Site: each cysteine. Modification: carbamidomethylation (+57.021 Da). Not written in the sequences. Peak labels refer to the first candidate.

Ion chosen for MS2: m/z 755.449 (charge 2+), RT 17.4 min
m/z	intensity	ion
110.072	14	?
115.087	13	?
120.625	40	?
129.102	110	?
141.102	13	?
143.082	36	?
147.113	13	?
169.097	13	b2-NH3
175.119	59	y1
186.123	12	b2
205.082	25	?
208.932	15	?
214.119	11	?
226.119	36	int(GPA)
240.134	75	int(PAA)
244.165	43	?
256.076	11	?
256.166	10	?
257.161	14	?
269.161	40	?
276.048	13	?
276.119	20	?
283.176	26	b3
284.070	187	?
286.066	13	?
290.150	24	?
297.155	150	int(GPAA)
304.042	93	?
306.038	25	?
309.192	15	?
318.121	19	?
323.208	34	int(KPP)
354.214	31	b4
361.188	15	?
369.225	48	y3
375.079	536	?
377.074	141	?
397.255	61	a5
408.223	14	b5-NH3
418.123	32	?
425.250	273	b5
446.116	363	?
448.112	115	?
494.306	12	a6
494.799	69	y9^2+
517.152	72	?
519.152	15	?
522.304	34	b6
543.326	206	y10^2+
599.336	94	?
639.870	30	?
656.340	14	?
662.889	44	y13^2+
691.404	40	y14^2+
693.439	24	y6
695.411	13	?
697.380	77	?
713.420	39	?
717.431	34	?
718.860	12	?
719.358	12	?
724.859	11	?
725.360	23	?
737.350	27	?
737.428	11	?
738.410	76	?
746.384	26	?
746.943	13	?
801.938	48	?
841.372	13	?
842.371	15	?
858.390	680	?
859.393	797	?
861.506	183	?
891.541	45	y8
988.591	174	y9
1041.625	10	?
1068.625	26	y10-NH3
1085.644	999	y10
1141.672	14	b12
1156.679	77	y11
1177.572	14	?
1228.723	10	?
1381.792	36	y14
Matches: {"KGPAAPPPTPVKPPR": "almost certain, 99%"}
PTMs: none | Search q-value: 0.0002 | Species: Homo sapiens | Order not shown by the fragments: P8-T9, P10-K12

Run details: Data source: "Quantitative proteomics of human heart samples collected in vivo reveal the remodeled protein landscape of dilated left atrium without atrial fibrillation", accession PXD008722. Origin (species): Homo sapiens. Conditions of this sample: material: right atrium biopsy; clinical group: mitral valve regurgitation; fraction: 1. Protease: trypsin. MS/MS on Q Exactive, fragmentation by HCD.